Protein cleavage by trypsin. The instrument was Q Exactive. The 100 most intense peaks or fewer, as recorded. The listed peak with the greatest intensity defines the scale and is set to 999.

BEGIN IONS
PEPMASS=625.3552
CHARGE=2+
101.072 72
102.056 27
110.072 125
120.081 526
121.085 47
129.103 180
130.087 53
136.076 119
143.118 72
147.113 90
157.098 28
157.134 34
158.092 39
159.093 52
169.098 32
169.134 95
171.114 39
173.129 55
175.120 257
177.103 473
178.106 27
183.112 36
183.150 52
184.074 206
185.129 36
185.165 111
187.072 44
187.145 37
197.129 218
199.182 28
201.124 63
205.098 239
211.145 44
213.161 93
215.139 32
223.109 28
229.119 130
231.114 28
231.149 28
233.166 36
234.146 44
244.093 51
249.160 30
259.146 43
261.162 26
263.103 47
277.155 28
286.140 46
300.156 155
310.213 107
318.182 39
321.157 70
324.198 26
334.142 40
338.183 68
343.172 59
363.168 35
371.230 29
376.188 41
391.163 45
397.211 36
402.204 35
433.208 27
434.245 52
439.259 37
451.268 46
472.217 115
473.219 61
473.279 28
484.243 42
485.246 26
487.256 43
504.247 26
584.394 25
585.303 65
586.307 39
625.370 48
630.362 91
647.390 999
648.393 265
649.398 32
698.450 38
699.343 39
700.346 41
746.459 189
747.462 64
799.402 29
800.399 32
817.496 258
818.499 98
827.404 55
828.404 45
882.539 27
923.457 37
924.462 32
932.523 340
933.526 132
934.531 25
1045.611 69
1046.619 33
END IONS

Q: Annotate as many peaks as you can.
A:
175.120,y1
338.183,y2
451.268,y3
647.390,y5
324.198,y5++
746.459,y6
817.496,y7
932.523,y8
1045.611,y9
205.098,b2
318.182,b3
433.208,b4
504.247,b5
158.092,y1-NH3
321.157,y2-NH3
434.245,y3-NH3
630.362,y5-NH3
585.303,b6-H2O
177.103,a2
143.118,int AV-CO
169.134,int VP-CO
171.114,int AV
185.165,int VI-CO
187.072,int DA
197.129,int VP
201.124,int LD-CO
213.161,int VI
229.119,int LD
233.166,int FL-CO
249.160,int IY-CO
261.162,int FL
277.155,int IY
286.140,int DAV
300.156,int LDA
310.213,int PVI
376.188,int FLD
473.279,int PVIY
120.081,Imm-F
136.076,Imm-Y
121.085,Imm-F iso1
178.106,a2 iso1
586.307,b6-H2O iso1
648.393,y5 iso1
649.398,y5 iso2
747.462,y6 iso1
818.499,y7 iso1
933.526,y8 iso1
934.531,y8 iso2
1046.619,y9 iso1

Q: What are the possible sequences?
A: GFLDAVPVIYR
Confidence: fairly confident, 90%

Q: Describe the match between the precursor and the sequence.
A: Error +7.3 ppm vs. calculated m/z 625.3506.

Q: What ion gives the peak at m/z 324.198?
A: What appears at m/z 324.198 is y5++, namely the last 5 residues (PVIYR), charge 2+.

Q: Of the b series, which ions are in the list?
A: b2, b3, b4 and b5.

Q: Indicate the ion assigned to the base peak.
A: The peak at m/z 647.390 is y5: the last 5 residues (PVIYR), charge 1+.